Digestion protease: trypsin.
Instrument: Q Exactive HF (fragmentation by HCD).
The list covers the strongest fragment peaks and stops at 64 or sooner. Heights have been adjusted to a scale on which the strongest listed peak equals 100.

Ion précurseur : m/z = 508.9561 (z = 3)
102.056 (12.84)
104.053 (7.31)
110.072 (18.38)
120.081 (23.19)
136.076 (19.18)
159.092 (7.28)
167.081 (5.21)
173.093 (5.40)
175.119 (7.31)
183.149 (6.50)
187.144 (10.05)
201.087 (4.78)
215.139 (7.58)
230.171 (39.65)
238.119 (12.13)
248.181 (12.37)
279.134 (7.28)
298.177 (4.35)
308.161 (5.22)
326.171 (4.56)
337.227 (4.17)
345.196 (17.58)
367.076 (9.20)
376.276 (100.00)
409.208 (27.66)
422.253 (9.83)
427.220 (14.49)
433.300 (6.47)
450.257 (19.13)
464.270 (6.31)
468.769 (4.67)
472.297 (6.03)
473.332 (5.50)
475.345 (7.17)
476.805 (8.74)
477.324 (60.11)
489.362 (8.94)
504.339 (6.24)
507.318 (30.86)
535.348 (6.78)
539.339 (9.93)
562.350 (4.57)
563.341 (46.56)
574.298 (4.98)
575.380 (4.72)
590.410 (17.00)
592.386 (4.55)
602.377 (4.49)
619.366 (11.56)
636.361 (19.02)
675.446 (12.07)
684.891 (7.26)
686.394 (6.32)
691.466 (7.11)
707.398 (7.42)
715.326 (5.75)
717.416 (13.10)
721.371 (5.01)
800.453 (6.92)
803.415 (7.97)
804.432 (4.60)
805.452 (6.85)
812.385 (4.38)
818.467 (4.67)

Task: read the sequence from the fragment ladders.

The precursor, m/z 508.9561 with charge state 3+, has neutral mass 1523.846 Da.

y series, read from the C-terminus, beginning at water plus a proton (19.018):
y1 376.276: +357.258 = K(+229.16)
y2 507.318: +131.042 = M
y3 636.361: +129.043 = E
y4 707.398: +71.037 = A
From the end of the y ladder to the whole peptide (MH+): 817.46 = an unassigned stretch

Reading the b ions from the N-terminus, with a proton (1.007) as the start:
b2 450.257: +449.250 = a gap that may be G + Y, after taking off the terminal +229.16 (this step gives no order)
b3 563.341: +113.084 = L/I
b5 717.416: +154.075 = a gap that may be G + P (this step gives no order)
b6 818.467: +101.051 = T

That gives [449.250 Da]L[154.075 Da]TAEMK[+229.1629]; these steps do not settle the rest. L = Leu or Ile.

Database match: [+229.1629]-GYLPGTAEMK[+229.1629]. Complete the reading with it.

449.250 Da is [+229.1629]-GY, whose residues add up to 449.248.
154.075 Da is PG, whose residues add up to 154.074.
Total: 1523.842 Da calculated, 1523.846 Da from the precursor.

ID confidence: 0.99
Peak assignments: Imm-E (102.06) | Imm-M (104.05) | Imm-Y (136.08) | cleaved tag (230.17) | y4-H2O 2+ (345.20) | y1 (376.28) | b2 (450.26) | y2 (507.32) | a3 (535.35) | b3 (563.34) | y3 (636.36) | y4 (707.40) | b5 (717.42) | b6-H2O (800.45) | b6 (818.47)